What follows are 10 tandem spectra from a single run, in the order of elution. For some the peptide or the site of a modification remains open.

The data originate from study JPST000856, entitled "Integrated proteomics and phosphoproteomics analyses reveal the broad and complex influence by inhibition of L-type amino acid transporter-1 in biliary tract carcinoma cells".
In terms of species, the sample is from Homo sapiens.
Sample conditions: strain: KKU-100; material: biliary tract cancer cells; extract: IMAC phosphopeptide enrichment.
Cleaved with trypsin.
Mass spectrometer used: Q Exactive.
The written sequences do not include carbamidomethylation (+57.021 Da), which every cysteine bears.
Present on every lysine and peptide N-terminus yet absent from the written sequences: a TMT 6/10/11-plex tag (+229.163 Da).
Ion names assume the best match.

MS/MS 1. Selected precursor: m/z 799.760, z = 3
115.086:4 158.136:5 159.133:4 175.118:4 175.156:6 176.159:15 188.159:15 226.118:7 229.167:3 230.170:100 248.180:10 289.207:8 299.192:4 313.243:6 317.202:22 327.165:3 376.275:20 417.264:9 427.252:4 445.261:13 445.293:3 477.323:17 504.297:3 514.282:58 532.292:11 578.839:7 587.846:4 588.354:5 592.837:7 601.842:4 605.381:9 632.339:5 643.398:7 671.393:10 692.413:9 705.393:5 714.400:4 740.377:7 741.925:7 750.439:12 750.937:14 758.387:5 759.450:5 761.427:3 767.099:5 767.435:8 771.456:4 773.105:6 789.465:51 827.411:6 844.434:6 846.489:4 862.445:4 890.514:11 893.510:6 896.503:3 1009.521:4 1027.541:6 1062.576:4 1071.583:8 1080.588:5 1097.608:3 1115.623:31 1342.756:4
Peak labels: 230.170 [cleaved tag], 514.282 [b3-H3PO4], 789.465 [y5], 1115.623 [y8], 317.202 [b1], 376.275 [y1], 477.323 [y2], 445.261 [b2], 890.514 [y6], 671.393 [internal-PESK], 417.264 [a2], 692.413 [y4], 605.381 [y3], 767.435 [parent-H3PO4^3+i], 289.207 [a1], 226.118 [internal-PQ], 592.837 [b7-H3PO4^2], 740.377 [b5-H3PO4], 893.510 [y12^2], 827.411 [b6-H3PO4], 588.354 [y3-NH3], 767.099 [parent-H3PO4^3], 705.393 [b9-H3PO4^2], 771.456 [y5-H2O], 427.252 [b2-H2O], 327.165 [internal-PQT], 896.503 [internal-PESKPQ], 1097.608 [y8-H2O]
Shortlist:
  SQS(ph)PESKPQTPSQTK | 0.75
  SQSPES(ph)KPQTPSQTK | 0.20
Taxon: Homo sapiens
Measured neutral mass: 2396.258 Da

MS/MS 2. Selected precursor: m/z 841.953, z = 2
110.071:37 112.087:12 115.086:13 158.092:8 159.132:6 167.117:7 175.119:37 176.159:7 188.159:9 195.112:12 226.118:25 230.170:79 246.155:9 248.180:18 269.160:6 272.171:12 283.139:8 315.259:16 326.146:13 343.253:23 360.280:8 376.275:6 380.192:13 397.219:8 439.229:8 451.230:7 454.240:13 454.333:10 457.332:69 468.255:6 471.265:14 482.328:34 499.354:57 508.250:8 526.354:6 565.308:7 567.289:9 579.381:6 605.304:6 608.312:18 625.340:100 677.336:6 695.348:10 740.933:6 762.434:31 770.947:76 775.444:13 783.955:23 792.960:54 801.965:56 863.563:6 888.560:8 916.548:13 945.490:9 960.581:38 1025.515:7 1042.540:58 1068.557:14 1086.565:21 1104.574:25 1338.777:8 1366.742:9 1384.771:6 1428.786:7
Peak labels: 625.340 [y6], 230.170 [cleaved tag], 499.354 [b2], 792.960 [parent-H3PO4^2], 960.581 [b7-H3PO4], 175.119 [y1], 482.328 [b2-NH3], 343.253 [b1], 1086.565 [y11-H3PO4], 608.312 [y6-NH3], 315.259 [a1], 471.265 [y4], 380.192 [internal-PGPQ], 454.240 [y4-NH3], 112.087 [R-NH3 immonium], 246.155 [y2], 158.092 [y1-NH3], 283.139 [internal-GPQ], 451.230 [internal-PGPQA], 579.381 [b3-NH3]
Shortlist:
  LRPPPTS(ph)PGPQAR | 0.95
  LRPPPT(ph)SPGPQAR | 0.05
Bond coverage: 6 of 12
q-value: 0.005
Taxon: Homo sapiens
Measured neutral mass: 1681.891 Da
Termini: one end was not made by the enzyme
Residues the ladder does not order: P3-S7, P8-G9, P10-Q11

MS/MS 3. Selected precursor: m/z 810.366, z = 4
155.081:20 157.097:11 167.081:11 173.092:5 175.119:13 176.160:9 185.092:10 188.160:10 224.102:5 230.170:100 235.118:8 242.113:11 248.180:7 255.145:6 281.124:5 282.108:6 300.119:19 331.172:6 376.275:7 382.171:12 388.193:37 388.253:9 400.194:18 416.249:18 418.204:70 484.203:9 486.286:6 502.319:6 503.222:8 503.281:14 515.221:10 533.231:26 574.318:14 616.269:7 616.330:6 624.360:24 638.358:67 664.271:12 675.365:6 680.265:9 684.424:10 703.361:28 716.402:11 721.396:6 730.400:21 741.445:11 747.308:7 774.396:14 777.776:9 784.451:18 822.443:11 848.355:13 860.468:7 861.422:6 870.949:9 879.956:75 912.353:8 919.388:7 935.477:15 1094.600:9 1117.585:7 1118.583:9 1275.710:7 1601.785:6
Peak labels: 230.170 [cleaved tag], 879.956 [b13^2], 418.204 [y4-H3PO4], 638.358 [b8^2], 703.361 [b4], 730.400 [b10^2], 300.119 [internal-PSD], 416.249 [b1], 774.396 [b5], 503.281 [b2], 574.318 [b3], 175.119 [y1], 242.113 [internal-PGS], 822.443 [b12^2], 484.203 [internal-PSPSD], 388.253 [a1], 870.949 [b13-H2O^2], 1275.710 [b8], 502.319 [internal-SGK], 721.396 [b10-H2O^2], 675.365 [a4], 331.172 [y3-H3PO4], 282.108 [internal-PSD-H2O], 861.422 [b6], 224.102 [internal-PGS-H2O]
Shortlist:
  WSAEASGKPSPSDPGSGTATM(ox)MNSSS(ph)R via the M+1 peak | 0.25
  WSAEASGKPSPSDPGSGTATM(ox)MNSS(ph)SR via the M+1 peak | 0.20
  WSAEASGKPSPSDPGS(ph)GTATM(ox)MNSSSR via the M+1 peak | 0.15
  WSAEASGKPSPSDPGSGT(ph)ATMM(ox)NSSSR via the M+1 peak | 0.15
Measured neutral mass: 3237.435 Da (M+1 peak)

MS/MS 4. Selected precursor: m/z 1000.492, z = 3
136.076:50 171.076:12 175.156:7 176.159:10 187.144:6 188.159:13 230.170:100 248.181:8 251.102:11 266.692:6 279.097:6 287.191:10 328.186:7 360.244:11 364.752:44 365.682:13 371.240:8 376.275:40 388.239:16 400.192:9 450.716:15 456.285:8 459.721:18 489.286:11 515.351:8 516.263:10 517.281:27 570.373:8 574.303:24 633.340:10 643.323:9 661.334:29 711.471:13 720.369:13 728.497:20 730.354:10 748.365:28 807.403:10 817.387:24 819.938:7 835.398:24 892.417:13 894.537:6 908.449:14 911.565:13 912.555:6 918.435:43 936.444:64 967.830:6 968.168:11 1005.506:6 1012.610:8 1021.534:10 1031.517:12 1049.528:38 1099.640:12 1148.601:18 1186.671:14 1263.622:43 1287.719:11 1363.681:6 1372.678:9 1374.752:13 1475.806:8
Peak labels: 230.170 [cleaved tag], 936.444 [b8], 136.076 [Y immonium], 364.752 [y4^2], 918.435 [b8-H2O], 1263.622 [b11], 376.275 [y1], 1049.528 [b9], 661.334 [b5], 748.365 [b6], 517.281 [b3], 574.303 [b4], 817.387 [b7-H2O], 835.398 [b7], 728.497 [y4], 1148.601 [b10], 388.239 [b2], 1186.671 [y10-H3PO4], 908.449 [a8], 720.369 [a6], 711.471 [y4-NH3], 911.565 [y7-H3PO4], 1374.752 [y12-H3PO4], 1099.640 [y9-H3PO4], 1031.517 [b9-H2O], 360.244 [a2], 968.168 [parent-H3PO4^3+i], 489.286 [a3], 251.102 [internal-DY-CO], 1287.719 [y11-H3PO4], 1021.534 [a9], 730.354 [b6-H2O], 287.191 [b1], 807.403 [a7], 633.340 [a5], 643.323 [b5-H2O], 515.351 [y2-NH3], 1012.610 [y8-H3PO4], 1475.806 [y13-H3PO4], 456.285 [y7-H3PO4^2], 328.186 [internal-LVD], 819.938 [y14-H3PO4^2], 266.692 [y2^2], 279.097 [internal-DY], 967.830 [parent-H3PO4^3]
Shortlist:
  GTEGSSSTLVDYTSTSSTGGS(ph)PVRK | 0.99
Bond coverage: 14 of 24
Taxon: Homo sapiens
Measured neutral mass: 2998.454 Da
Termini: one end was not made by the enzyme
Residues the ladder does not order: Y12-S21, P22-V23

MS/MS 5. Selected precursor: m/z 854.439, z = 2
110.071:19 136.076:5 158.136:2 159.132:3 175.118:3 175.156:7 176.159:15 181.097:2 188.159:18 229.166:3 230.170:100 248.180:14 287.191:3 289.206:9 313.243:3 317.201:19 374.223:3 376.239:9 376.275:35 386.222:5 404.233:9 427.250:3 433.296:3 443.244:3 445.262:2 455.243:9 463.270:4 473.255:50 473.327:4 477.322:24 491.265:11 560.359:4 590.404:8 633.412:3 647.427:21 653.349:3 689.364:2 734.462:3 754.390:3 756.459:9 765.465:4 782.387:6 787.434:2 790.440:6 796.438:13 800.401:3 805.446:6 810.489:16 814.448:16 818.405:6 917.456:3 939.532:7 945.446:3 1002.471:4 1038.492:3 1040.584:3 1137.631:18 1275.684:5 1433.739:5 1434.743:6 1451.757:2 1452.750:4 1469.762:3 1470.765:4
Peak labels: 230.170 [cleaved tag], 473.255 [b3-H2O], 376.275 [y1], 477.322 [y2], 647.427 [y4], 317.201 [b1], 810.489 [y5], 491.265 [b3], 404.233 [b2], 289.206 [a1], 376.239 [a2], 590.404 [y3], 939.532 [y6], 805.446 [parent-H3PO4^2], 136.076 [Y immonium], 386.222 [b2-H2O], 463.270 [a3], 800.401 [b6-H3PO4]
Shortlist:
  SSSPT(ph)Q(deam)YGLTK | 0.75
  SSSPT(ph)QYGLTK via the M+1 peak | 0.10
Taxon: Homo sapiens
Measured neutral mass: 1706.863 Da

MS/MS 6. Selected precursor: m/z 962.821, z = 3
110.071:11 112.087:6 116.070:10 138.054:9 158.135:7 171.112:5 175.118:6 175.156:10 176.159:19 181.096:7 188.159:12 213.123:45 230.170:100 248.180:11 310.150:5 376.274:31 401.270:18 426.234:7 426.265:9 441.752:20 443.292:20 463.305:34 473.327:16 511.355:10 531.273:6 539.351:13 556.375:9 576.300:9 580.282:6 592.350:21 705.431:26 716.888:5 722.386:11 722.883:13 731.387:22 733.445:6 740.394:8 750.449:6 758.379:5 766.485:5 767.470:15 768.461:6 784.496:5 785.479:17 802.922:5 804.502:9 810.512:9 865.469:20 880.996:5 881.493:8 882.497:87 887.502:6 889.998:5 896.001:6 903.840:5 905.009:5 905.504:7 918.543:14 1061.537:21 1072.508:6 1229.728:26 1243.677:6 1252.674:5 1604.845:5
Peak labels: 230.170 [cleaved tag], 882.497 [b6], 463.305 [y2], 376.274 [y1], 705.431 [y4], 1229.728 [y9], 592.350 [y3], 865.469 [b6-NH3], 441.752 [b6^2], 443.292 [b2], 767.470 [b5], 918.543 [y6], 539.351 [b3-NH3], 804.502 [y5], 556.375 [b3], 426.265 [b2-NH3], 426.234 [internal-PTIN], 112.087 [R-NH3 immonium], 750.449 [b5-NH3]
Shortlist:
  GRLPNN(deam)S(ph)S(ph)RPSTPTINVLESK | 0.90
Bond coverage: 11 of 20
Taxon: Homo sapiens
Measured neutral mass: 2885.441 Da
Residues the ladder does not order: G1-R2, P4-N5, S7-T12, P13-I15

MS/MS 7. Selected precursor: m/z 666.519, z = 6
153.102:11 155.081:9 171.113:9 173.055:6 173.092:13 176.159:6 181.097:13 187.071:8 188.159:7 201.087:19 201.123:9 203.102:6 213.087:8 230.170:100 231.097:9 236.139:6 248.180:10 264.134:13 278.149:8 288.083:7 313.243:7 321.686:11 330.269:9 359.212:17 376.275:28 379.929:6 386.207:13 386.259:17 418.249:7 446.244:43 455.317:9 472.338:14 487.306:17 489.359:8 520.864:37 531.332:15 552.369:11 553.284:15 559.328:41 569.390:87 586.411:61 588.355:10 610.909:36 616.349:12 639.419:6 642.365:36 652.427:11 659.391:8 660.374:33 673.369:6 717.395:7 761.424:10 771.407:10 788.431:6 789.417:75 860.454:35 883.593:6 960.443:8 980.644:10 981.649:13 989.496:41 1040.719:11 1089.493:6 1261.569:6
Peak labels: 230.170 [cleaved tag], 569.390 [y6^2], 789.417 [b5], 586.411 [y3], 446.244 [b2], 559.328 [b3], 989.496 [b7], 520.864 [y5^2], 610.909 [y7-H3PO4^2], 642.365 [b4-H2O], 860.454 [b6], 660.374 [b4], 376.275 [y1], 201.087 [internal-EA], 359.212 [b1], 487.306 [internal-EK], 531.332 [a3], 472.338 [y4^2], 173.092 [internal-AT], 616.349 [internal-EKE], 1040.719 [y5], 552.369 [internal-PPK], 771.407 [b5-H2O], 588.355 [internal-TEK], 761.424 [a5], 171.113 [internal-VA], 455.317 [internal-PK], 231.097 [internal-TE], 155.081 [internal-AT-H2O], 201.123 [internal-SL], 187.071 [internal-EG], 213.087 [internal-TE-H2O], 489.359 [y2], 659.391 [internal-ATEK], 717.395 [internal-TEKE], 288.083 [internal-DGD], 418.249 [a2], 203.102 [internal-TE-CO], 379.929 [y6^3], 173.055 [internal-DG], 673.369 [internal-EKEG]
Shortlist:
  ESLTEAEVATEKEGEDGDQPTT(ph)PPKPLK via the M+1 peak | 0.85
  ESLTEAEVAT(ph)EKEGEDGDQPTTPPKPLK via the M+1 peak | 0.10
Bond coverage: 13 of 27
Taxon: Homo sapiens
Measured neutral mass: 3993.070 Da (M+1 peak)
Residues the ladder does not order: V8-T22

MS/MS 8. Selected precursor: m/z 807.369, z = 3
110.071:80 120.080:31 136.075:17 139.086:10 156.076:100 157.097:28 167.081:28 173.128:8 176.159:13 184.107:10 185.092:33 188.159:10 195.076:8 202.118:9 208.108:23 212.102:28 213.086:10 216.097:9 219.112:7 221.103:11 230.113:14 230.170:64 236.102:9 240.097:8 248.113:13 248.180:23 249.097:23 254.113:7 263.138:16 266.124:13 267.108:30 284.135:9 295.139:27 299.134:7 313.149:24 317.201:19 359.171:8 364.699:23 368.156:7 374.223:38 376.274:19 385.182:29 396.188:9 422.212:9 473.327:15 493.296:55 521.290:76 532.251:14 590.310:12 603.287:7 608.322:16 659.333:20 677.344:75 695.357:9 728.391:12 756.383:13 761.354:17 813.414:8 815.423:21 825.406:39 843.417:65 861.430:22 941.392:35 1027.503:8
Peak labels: 156.076 [y1], 110.071 [H immonium], 521.290 [b3], 677.344 [b5-H2O], 230.170 [cleaved tag], 493.296 [a3], 374.223 [b2], 941.392 [b7-H2O], 185.092 [internal-SP], 120.080 [F immonium], 267.108 [y2-NH3], 385.182 [y3], 157.097 [internal-SP-CO], 167.081 [internal-SP-H2O], 212.102 [internal-QT-H2O], 295.139 [internal-PSQ-H2O], 313.149 [internal-PSQ], 861.430 [b7-H3PO4], 317.201 [b1], 761.354 [y7], 608.322 [b4], 532.251 [y4], 230.113 [internal-QT], 266.124 [y2-H2O], 590.310 [b4-H2O], 202.118 [internal-QT-CO], 216.097 [internal-SQ], 695.357 [b5], 284.135 [y2], 603.287 [y5], 219.112 [internal-AF], 368.156 [y3-NH3]
Shortlist:
  SGFSSPS(ph)PSQTSSLGTAFTQH | 0.40
  SGFSS(ph)PSPSQTSSLGTAFTQH | 0.40
  SGFSSPSPSQTSS(ph)LGTAFTQH | 0.05
Taxon: Homo sapiens
Measured neutral mass: 2419.085 Da

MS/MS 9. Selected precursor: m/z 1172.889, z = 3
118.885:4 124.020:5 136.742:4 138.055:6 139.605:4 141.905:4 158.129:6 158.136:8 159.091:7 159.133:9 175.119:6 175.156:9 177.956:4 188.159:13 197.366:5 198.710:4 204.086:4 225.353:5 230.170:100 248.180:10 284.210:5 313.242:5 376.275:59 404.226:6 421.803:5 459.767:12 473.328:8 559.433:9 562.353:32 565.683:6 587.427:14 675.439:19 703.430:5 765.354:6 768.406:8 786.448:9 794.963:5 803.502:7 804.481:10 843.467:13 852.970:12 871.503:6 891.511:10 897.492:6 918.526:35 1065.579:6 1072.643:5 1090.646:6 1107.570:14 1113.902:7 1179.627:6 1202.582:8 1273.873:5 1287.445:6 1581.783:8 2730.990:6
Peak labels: 230.170 [cleaved tag], 376.275 [y1], 918.526 [b4], 562.353 [y2], 675.439 [y3], 587.427 [b1], 843.467 [b11-H3PO4^2], 459.767 [b4^2], 891.511 [y5], 804.481 [y4], 559.433 [a1], 803.502 [b3], 159.091 [W immonium]
Shortlist:
  KSEDS(ph)LLRNSDEEES(ph)ASESELWK via the M+1 peak | 0.40
  KSEDSLLRNS(ph)DEEES(ph)ASESELWK via the M+1 peak | 0.35
Measured neutral mass: 3515.645 Da (M+1 peak)

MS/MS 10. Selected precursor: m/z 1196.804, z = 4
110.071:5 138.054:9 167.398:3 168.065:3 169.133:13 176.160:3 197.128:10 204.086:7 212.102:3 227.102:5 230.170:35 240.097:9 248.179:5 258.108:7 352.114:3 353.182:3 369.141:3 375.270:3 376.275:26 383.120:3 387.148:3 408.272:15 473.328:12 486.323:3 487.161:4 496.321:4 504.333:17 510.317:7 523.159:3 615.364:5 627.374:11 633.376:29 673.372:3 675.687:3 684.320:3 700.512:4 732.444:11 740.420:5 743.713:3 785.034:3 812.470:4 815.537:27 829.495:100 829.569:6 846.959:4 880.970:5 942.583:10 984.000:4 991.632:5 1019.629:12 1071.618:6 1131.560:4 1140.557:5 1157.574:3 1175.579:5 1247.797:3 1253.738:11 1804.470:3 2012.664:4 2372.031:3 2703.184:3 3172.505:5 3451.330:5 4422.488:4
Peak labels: 829.495 [y5], 230.170 [cleaved tag], 633.376 [y3], 815.537 [b3], 376.275 [y1], 504.333 [y2], 408.272 [b3^2], 169.133 [internal-PV-CO], 1019.629 [b5], 732.444 [y4], 627.374 [b7^2], 1253.738 [b7], 942.583 [y6], 197.128 [internal-PV], 240.097 [internal-EQ-H2O], 510.317 [b5^2], 258.108 [internal-EQ], 1071.618 [y7], 615.364 [y3-H2O], 740.420 [b9^2], 991.632 [a5], 227.102 [internal-PE], 110.071 [H immonium], 487.161 [internal-PDCN], 812.470 [y5-NH3], 700.512 [b2], 387.148 [internal-EQE], 369.141 [internal-EQE-H2O], 212.102 [internal-NP], 486.323 [y2-H2O]
Shortlist:
  LKN(deam)GFPHPEPDCNPS(ph)EAAS(ph)EESNSEIEQEIPVEQK | 0.90
Bond coverage: 12 of 34
Taxon: Homo sapiens
Measured neutral mass: 4783.187 Da
Residues the ladder does not order: L1-K2, G4-F5, P6-H7, P8-E9, P10-Q28